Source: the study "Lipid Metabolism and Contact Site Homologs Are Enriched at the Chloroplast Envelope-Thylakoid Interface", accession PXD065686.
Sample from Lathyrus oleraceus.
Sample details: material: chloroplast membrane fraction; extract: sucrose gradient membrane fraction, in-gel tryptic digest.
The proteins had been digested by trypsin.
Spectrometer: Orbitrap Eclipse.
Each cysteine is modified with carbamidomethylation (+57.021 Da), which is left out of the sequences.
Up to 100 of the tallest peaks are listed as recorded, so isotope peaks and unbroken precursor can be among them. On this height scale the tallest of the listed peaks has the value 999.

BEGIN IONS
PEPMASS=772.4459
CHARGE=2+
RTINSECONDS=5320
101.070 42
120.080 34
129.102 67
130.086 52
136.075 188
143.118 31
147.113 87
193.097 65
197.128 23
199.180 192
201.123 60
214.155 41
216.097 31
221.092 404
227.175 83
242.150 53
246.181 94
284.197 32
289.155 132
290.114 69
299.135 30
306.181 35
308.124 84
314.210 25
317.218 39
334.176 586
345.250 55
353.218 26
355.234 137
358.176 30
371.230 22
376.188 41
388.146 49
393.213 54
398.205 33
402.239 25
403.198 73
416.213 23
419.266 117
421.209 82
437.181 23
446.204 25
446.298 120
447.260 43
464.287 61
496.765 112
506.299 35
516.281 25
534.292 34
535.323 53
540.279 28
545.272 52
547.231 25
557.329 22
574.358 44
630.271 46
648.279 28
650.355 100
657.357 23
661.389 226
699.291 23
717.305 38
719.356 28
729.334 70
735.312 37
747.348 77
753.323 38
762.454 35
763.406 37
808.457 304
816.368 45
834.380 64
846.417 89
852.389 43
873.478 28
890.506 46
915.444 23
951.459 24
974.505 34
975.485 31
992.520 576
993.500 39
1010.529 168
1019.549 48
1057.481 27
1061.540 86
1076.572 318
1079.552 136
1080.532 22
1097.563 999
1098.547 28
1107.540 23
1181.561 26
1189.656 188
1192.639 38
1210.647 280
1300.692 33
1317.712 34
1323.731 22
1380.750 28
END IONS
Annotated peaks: y10 (1076.572), b11-NH3 (1210.647), a2 (199.180), y11 (1189.656), b3 (355.234), y12-H2O^2+ (650.355), y1 (147.113), b2 (227.175), y1-H2O (129.102), y4 (464.287), y5 (535.323), y1-NH3 (130.086), y9 (1019.549), y8 (890.506), y4-NH3 (447.260), immonium Q (101.070), y3 (317.218), y7 (762.454), immonium F (120.080), y12 (1317.712), y12-NH3 (1300.692), y8-NH3 (873.478), b13-NH3 (1380.750)
Assignment: LLQIGEQNLAFGLK [0.99]
Modified residues: none
Precursor mass error: +0.2 ppm
Share of listed intensity explained: 23%
Bonds covered: 10 of 13
Species: Pisum sativum
Order taken from the database: N8-L9, G12-L13